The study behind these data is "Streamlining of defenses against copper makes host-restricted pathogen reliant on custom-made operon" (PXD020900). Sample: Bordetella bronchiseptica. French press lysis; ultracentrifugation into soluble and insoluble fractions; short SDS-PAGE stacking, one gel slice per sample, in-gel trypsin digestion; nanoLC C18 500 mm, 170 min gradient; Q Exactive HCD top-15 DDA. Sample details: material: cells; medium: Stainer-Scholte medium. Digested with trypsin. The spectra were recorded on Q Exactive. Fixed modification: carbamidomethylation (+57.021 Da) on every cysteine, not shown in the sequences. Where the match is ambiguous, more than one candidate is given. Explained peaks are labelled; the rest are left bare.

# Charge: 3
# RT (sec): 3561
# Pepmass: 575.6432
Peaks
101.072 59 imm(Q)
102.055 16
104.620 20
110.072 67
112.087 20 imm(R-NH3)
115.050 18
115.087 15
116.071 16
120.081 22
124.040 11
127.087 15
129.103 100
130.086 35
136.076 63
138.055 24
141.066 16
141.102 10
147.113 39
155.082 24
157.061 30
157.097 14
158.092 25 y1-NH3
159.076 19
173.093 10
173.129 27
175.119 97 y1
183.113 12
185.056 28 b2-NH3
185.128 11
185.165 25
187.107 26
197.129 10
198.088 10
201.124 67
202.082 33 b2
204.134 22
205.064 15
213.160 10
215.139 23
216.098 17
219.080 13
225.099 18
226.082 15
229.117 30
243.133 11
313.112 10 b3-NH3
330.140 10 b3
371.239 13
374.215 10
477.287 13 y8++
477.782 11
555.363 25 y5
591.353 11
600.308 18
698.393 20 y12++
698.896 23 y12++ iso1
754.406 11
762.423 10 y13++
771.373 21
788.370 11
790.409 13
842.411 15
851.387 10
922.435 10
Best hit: SNQNTNINQRPIVAR
Estimated probability: 0.90
Mods: none
Precursor mass error: -0.0 ppm
Bond coverage: 5 of 14
Organism: Bordetella bronchiseptica
Observed mass: 1723.908 Da